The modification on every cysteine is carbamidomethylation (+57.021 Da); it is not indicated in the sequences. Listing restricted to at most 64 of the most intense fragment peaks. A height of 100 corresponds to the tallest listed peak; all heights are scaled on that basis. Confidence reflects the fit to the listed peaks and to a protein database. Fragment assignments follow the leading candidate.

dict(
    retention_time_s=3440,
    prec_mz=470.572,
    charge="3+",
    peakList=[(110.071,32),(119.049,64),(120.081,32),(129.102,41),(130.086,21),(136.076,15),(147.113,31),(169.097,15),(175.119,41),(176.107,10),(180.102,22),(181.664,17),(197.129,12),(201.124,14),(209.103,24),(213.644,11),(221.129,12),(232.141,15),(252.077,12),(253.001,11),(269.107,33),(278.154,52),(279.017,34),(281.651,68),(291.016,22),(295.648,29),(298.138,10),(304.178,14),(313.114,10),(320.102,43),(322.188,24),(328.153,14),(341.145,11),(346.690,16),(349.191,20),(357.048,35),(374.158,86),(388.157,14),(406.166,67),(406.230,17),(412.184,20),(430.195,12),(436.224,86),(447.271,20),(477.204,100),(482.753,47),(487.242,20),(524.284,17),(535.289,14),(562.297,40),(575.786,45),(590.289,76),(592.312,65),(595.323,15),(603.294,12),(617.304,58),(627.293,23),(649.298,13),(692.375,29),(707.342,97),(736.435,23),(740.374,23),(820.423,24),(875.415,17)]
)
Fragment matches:
| m/z | ion |
|---|---|
| 147.113 | y1 |
| 278.154 | y2 |
| 349.191 | y3 |
| 436.224 | y4 |
| 535.289 | y5 |
| 592.312 | y6 |
| 707.342 | y7 |
| 820.423 | y8 |
| 269.107 | b2 |
| 406.166 | b3 |
| 477.204 | b4 |
| 590.289 | b5 |
| 295.648 | b5++ |
| 875.415 | b8 |
| 129.102 | y1-H2O |
| 130.086 | y1-NH3 |
| 562.297 | y11-H2O++ |
| 388.157 | b3-H2O |
| 209.103 | internal-HA |
| 322.188 | internal-HAL |
| 110.071 | H immonium |
Assignment: MHHALIDGVSAMK (prob. 0.99)
Monoisotopic mass: 1408.6955 Da
Explained intensity: 46%
Organism: Mycobacterium tuberculosis
Neutral mass: 1408.694 Da
Order taken from the database: M1-H2

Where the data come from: The sample comes from Mycobacterium tuberculosis H37Rv. Digestion protease: trypsin. Run on Orbitrap Eclipse.